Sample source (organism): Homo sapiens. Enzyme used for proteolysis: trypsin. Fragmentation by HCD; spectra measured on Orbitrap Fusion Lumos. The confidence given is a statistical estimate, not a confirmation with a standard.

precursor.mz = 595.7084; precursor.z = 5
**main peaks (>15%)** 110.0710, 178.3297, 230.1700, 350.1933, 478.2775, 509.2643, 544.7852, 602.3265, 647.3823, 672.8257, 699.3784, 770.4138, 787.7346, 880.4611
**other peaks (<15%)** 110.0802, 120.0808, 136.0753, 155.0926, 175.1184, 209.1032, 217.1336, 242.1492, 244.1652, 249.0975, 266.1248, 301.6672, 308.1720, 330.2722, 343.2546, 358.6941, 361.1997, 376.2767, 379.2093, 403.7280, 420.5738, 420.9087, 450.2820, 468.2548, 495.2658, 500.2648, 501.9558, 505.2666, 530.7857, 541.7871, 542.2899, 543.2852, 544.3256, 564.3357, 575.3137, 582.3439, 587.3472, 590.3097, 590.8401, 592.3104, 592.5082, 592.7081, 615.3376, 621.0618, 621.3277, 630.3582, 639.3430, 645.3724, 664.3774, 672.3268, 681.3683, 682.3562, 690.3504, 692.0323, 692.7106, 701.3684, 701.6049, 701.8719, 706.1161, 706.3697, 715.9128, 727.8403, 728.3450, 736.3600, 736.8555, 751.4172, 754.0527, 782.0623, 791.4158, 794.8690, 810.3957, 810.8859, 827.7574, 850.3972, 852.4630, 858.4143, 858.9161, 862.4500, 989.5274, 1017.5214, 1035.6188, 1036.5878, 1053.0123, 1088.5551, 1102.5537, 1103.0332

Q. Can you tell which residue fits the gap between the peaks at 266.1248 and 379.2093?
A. Between the peaks lies a gap of 113.0845, matching leucine or isoleucine (L/I), for which the residue mass is 113.0841.

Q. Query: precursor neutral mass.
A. 2973.506 Da, found by subtracting 1.00728 from the m/z and multiplying the difference by 5.

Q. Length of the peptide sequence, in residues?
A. It has 21 residues.

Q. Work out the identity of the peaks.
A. 175.1184 -> y(1)+ +R, 403.7280 -> y(5)++, 468.2548 -> y(6)++ +E, 541.7871 -> y(7)++ +F, 592.3104 -> y(8)++ +T, 672.3268 -> y(9)++ +C[+57.0215], 736.3600 -> y(10)++ +Q, 858.4143 -> y(12)++ +PF, 266.1248 -> b(2)+ +HQ, 379.2093 -> b(3)+ +L, 478.2775 -> b(4)+ +V, 615.3376 -> b(5)+ +H, 308.1720 -> b(5)++, 358.6941 -> b(6)++ +T, 630.3582 -> b(9)++ +GEK[+229.1629], 420.5738 -> b(9)+++, 501.9558 -> b(11)+++ +PF, 727.8403 -> y(10)-NH3++, 249.0975 -> b(2)-NH3+, 361.1997 -> b(3)-H2O+, 450.2820 -> a(4)+, 544.3256 -> internal GEK[+229.1629], 575.3137 -> internal C[+57.0215]GK[+229.1629], 110.0710 -> H immonium, 120.0808 -> F immonium, 230.1700 -> cleaved tag, 420.9087 -> b(9)+++ 13C, 542.2899 -> y(7)++ 13C, 672.8257 -> y(9)++ 13C, 736.8555 -> y(10)++ 13C

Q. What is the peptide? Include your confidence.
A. HQLVHTGEK[+229.1629]PFQC[+57.0215]TFEGC[+57.0215]GK[+229.1629]R
Probability correct: 99%

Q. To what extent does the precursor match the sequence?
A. The expected m/z is 595.7094, making the error -1.7 ppm.

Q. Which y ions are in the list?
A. y1, y5, y6, y7, y8, y9, y10 and y12.